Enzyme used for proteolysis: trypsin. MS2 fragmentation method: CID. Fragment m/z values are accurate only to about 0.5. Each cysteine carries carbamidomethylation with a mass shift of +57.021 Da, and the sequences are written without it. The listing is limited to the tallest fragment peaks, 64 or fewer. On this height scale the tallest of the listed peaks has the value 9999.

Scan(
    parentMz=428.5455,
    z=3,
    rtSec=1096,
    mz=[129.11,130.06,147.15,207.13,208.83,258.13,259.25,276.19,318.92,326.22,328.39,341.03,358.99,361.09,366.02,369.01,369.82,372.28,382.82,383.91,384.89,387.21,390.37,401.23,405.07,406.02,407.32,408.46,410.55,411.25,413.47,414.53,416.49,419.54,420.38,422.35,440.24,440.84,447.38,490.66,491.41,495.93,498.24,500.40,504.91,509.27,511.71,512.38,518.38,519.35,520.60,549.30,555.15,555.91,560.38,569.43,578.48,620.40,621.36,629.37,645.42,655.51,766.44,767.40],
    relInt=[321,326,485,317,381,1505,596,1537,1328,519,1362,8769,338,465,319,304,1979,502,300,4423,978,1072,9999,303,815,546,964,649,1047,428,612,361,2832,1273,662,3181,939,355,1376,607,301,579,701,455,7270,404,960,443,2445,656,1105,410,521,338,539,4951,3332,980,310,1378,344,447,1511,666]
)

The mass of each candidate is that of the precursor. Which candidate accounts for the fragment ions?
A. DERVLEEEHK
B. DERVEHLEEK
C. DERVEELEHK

B = DERVEHLEEK.

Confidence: 99%
Annotation: y1 at 147.15, y2-H2O at 258.13, y2 at 276.19, y5 2+ at 328.39, b6 2+ at 383.91, y3-H2O at 387.21, y9 3+ at 390.37, b3 at 401.23, y3 at 405.07, b7 2+ at 440.24, b8 2+ at 504.91, y4 at 518.38, y4 M+1 at 519.35, y8 2+ at 520.60, b9 2+ at 569.43, b5 at 629.37, y5 at 655.51, b6 at 766.44, b6 M+1 at 767.40